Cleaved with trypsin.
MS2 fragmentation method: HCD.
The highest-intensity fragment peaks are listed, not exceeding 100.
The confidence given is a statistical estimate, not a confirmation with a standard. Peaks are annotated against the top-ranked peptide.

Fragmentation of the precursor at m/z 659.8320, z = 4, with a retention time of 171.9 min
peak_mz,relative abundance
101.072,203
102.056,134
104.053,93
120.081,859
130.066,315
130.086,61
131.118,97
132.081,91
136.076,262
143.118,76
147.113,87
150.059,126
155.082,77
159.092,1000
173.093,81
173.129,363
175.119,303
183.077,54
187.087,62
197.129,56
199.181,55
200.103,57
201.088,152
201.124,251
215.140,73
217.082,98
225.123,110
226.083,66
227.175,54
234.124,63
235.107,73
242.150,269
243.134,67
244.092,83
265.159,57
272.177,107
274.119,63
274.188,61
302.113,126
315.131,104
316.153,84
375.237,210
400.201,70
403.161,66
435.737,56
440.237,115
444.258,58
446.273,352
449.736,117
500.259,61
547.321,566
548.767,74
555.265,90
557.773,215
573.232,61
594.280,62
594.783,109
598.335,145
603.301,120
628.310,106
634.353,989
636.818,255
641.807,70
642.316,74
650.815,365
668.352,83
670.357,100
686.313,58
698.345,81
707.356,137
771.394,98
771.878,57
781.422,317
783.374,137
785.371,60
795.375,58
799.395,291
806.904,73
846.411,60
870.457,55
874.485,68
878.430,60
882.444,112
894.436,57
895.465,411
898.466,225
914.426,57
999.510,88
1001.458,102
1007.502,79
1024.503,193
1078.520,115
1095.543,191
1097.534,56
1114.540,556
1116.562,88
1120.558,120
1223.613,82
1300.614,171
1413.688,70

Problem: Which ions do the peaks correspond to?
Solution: 175.119 is y1 +R, 274.188 is y2 +V, 375.237 is y3 +T, 446.273 is y4 +A, 547.321 is y5 +T, 634.353 is y6 +S, 781.422 is y7 +F, 895.465 is y8 +N, 1024.503 is y9 +E, 1095.543 is y10 +A, 1223.613 is y11 +Q, 201.124 is b2 +LS, 444.258 is b4 +SR, 670.357 is b6 +PE, 799.395 is b7 +E, 400.201 is b7^2+, 898.466 is b8 +V, 449.736 is b8^2+, 999.510 is b9 +T, 500.259 is b9^2+, 1114.540 is b10 +D, 557.773 is b10^2+, 1300.614 is b11 +W, 650.815 is b11^2+, 707.356 is b12^2+ +L, 806.904 is b14^2+ +QA, 265.159 is y5-H2O^2+, 1078.520 is y10-NH3, 603.301 is y11-H2O^2+, 548.767 is b10-H2O^2+, 641.807 is b11-H2O^2+, 698.345 is b12-H2O^2+, 173.129 is a2, 155.082 is int(TA-H2O), 173.093 is int(TA), 183.077 is int(AE-H2O), 200.103 is int(QA), 201.088 is int(AE), 217.082 is int(TD), 226.083 is int(EN-H2O), 235.107 is int(FS), 242.150 is int(LQ), 244.092 is int(EN), 274.119 is int(DW-CO), 302.113 is int(DW), 315.131 is int(AEN), 316.153 is int(VTD), 403.161 is int(TDW), 101.072 is imm Q, 102.056 is imm E, 120.081 is imm F, 159.092 is imm W

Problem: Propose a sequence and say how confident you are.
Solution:
* LSSRPEEVTDWLQAENFSTATVR (99%)

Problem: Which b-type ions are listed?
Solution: b2, b4, b6, b7, b8, b9, b10, b11, b12 and b14.

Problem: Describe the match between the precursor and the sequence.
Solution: Against the calculated m/z of 659.8292, the error is +4.2 ppm.

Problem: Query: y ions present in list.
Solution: y1, y2, y3, y4, y5, y6, y7, y8, y9, y10 and y11.